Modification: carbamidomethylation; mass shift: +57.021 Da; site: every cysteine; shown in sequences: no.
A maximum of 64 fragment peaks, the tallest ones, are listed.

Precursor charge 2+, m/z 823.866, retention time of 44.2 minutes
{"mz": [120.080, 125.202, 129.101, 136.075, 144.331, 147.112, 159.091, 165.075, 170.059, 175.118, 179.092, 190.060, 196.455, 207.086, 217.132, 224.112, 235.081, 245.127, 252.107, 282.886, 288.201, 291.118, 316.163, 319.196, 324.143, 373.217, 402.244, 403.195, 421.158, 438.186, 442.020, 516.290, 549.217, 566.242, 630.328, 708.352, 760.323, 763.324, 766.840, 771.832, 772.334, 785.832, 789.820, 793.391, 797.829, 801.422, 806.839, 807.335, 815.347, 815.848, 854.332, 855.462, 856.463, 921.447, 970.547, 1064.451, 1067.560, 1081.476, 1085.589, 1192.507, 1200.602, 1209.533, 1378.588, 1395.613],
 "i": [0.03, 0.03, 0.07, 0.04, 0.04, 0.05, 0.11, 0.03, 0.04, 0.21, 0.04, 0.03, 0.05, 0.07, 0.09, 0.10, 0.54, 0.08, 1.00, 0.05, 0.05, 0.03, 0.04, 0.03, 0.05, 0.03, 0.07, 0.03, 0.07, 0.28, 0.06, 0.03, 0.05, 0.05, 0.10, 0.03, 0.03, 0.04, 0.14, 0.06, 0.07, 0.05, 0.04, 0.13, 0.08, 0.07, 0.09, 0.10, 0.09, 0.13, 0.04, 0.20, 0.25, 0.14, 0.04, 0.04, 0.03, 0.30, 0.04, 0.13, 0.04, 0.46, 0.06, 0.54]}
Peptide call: NHWQCQYNNNIR (very high, 99%)
Mods: only the fixed ones | Calculated mass: 1645.7168 Da | Bond coverage: 11 of 11 | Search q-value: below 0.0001 | Taxon: Sparus aurata | Measured neutral mass: 1645.717 Da | Residues the ladder does not order: none
Annotation: 252.107 b2 | 235.081 b2-NH3 | 1395.613 y10 | 1209.533 y9 | 1081.476 y8 | 438.186 b3 | 175.118 y1 | 766.840 y11^2 | 921.447 y7 | 1192.507 y9-NH3 | 793.391 y6 | 815.848 precursor-NH3^2+i | 159.091 W immonium | 630.328 y5 | 224.112 a2 | 815.347 precursor-NH3^2 | 421.158 b3-NH3 | 402.244 y3 | 1378.588 y10-NH3 | 566.242 b4 | 324.143 internal HW | 549.217 b4-NH3 | 288.201 y2 | 854.332 b6 | 136.075 Y immonium | 1064.451 y8-NH3 | 516.290 y4

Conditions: Source species: Sparus aurata. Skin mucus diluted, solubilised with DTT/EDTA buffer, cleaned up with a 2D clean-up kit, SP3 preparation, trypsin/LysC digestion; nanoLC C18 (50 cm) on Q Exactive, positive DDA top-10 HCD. Recorded for this sample: material: skin mucus; treatment: repeated net-handling. Proteins were digested with trypsin. Which instrument? Q Exactive.